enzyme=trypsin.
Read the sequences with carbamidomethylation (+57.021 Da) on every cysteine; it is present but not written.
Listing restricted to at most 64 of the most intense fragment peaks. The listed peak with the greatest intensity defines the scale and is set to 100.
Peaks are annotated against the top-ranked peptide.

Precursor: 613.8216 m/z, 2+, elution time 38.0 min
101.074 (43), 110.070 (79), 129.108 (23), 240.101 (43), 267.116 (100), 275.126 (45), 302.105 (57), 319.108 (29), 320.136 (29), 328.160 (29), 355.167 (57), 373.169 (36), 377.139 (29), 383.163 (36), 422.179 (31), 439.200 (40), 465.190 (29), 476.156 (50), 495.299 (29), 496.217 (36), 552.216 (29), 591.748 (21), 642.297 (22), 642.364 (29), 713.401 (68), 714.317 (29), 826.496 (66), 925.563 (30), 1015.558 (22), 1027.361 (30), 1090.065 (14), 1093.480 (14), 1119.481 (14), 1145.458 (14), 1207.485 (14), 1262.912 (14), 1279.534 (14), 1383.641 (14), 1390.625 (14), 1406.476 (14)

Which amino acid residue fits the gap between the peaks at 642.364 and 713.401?
Observed difference: 71.037. Matching residue: alanine (A). Residue mass: 71.037.

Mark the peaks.
495.299 [y4], 642.364 [y5 +F], 713.401 [y6 +A], 826.496 [y7 +I], 925.563 [y8 +V], 302.105 [b3 +EGD], 383.163 [b4-H2O]

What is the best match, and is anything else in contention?
EGDVIAFGKYK
Probability correct: 99%

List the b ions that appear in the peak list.
b3.

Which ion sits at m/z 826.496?
You are looking at y7 at m/z 826.496, which corresponds to the last 7 residues (IAFGKYK), charge 1+.

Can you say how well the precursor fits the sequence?
The calculated m/z comes out at 613.8244, for an error of -4.6 ppm.

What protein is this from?
Co-chaperonin GroES (groES, P0A0R3, Helicobacter pylori), residues 56 to 66.